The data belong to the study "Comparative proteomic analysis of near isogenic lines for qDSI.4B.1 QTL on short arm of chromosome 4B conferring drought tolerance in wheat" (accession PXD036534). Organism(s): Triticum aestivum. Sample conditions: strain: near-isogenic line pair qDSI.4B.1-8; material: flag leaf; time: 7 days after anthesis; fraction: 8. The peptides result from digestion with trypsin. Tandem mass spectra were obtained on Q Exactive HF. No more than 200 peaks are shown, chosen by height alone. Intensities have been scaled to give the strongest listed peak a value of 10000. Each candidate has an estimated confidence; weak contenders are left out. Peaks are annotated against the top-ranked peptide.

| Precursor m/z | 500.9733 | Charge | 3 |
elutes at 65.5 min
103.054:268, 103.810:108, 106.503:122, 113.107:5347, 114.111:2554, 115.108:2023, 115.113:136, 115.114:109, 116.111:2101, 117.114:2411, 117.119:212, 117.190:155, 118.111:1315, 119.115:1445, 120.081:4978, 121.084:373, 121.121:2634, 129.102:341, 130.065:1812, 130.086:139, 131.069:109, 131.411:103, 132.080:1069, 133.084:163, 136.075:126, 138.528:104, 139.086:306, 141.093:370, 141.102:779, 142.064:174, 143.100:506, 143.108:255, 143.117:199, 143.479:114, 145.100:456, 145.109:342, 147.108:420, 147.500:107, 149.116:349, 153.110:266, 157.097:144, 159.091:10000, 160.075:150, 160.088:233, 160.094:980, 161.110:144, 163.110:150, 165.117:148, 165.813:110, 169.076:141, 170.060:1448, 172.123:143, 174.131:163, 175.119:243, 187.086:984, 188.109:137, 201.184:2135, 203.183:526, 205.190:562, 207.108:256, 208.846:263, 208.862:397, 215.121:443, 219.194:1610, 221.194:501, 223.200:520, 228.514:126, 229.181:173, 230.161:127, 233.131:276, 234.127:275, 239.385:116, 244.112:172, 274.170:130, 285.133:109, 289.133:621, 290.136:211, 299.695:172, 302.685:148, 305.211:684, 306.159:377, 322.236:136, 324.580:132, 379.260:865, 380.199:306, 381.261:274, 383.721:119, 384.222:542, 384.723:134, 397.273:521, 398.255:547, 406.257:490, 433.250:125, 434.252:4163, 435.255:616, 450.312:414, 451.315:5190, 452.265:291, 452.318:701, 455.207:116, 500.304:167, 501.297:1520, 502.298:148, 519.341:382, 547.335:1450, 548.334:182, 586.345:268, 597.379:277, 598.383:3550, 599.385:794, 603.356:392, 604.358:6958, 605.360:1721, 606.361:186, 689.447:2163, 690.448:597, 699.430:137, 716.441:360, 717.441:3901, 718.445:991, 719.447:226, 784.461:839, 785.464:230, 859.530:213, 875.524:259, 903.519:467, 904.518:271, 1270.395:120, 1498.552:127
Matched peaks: 113.107 -> reporter | 114.111 -> reporter | 115.108 -> reporter | 115.113 -> reporter | 115.114 -> reporter | 116.111 -> reporter | 117.114 -> reporter | 117.119 -> reporter | 118.111 -> reporter | 119.115 -> reporter | 121.121 -> reporter | 159.091 -> imm W | 160.094 -> imm W iso1 | 299.695 -> y2^2 | 305.211 -> whole tag | 384.222 -> y3-NH3^2 | 384.723 -> y3-NH3^2 iso1 | 406.257 -> a1 | 434.252 -> b1 | 435.255 -> b1 iso1 | 451.315 -> y1 | 452.318 -> y1 iso1 | 519.341 -> a2 | 547.335 -> b2 | 548.334 -> b2 iso1 | 586.345 -> b3-H2O | 598.383 -> y2 | 599.385 -> y2 iso1 | 604.358 -> b3 | 605.360 -> b3 iso1 | 606.361 -> b3 iso2 | 689.447 -> a4 | 690.448 -> a4 iso1 | 699.430 -> b4-H2O | 717.441 -> b4 | 718.445 -> b4 iso1 | 719.447 -> b4 iso2 | 784.461 -> y3 | 785.464 -> y3 iso1 | 875.524 -> a5 | 903.519 -> b5 | 904.518 -> b5 iso1
Likeliest peptide: (itraq8)-EIGLWFK(itraq8) - 99%
Calculated mass: 1499.8962 Da
Error: +1.3 ppm
Explained intensity: 66%
Cleavages seen: 6 of 6
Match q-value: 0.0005